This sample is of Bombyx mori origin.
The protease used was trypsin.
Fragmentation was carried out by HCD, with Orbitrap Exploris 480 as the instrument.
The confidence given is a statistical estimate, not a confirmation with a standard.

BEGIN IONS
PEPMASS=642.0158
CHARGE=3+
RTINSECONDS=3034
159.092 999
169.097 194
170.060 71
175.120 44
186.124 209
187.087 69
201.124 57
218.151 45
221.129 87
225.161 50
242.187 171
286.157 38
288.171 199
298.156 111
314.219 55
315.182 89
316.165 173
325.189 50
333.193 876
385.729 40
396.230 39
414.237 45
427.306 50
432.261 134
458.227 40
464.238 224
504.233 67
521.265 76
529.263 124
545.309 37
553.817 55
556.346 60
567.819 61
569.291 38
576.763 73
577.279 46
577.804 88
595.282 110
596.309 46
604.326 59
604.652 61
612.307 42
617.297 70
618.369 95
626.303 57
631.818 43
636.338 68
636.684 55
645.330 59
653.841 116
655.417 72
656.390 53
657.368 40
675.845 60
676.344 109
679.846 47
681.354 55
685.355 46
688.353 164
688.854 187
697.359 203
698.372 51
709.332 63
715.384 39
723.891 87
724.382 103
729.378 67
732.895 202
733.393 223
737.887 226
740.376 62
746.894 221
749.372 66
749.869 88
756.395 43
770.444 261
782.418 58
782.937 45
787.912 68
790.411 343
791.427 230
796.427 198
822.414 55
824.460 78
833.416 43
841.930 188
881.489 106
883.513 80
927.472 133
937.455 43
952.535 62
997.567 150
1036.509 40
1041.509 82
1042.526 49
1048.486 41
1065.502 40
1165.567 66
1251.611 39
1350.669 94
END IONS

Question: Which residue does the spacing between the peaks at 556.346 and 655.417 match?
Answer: The spacing comes out at 99.071. That corresponds to valine (V), residue mass 99.068.

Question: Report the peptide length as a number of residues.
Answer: It contains 16 residues.

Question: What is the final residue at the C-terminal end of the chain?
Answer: K (lysine).

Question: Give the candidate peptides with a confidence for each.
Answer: LKK(+57.02)EVDINHGDSVVWK - 90%

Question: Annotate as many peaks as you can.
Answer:
immonium W: 159.092
b2-NH3: 225.161
b2: 242.187
internal VW: 286.157
internal KK(+57.02): 314.219
y2-H2O: 315.182
y2-NH3: 316.165
y2: 333.193
b6++: 385.729
internal K(+57.02)EV: 414.237
b3: 427.306
y3: 432.261
y8++: 464.238
y9++: 521.265
internal K(+57.02)EVD: 529.263
b4: 556.346
b9++: 567.819
y10-NH3++: 569.291
y10++: 577.804
y15+++: 604.326
y5: 618.369
prec-NH3+++: 636.338
b11-NH3++: 645.330
b11++: 653.841
b5: 655.417
y12-H2O++: 675.845
y12-NH3++: 676.344
b12-H2O++: 688.353
b12-H2O++ isotope: 688.854
b12++: 697.359
y6-H2O: 715.384
y6: 733.393
b13-H2O++: 737.887
b13++: 746.894
y13++: 749.372
y13++ isotope: 749.869
b6: 770.444
b14-NH3++: 787.912
y7: 790.411
b14++: 796.427
y14-NH3++: 833.416
y14++: 841.930
y8: 927.472
b8: 997.567
y9: 1041.509
y11-H2O: 1251.611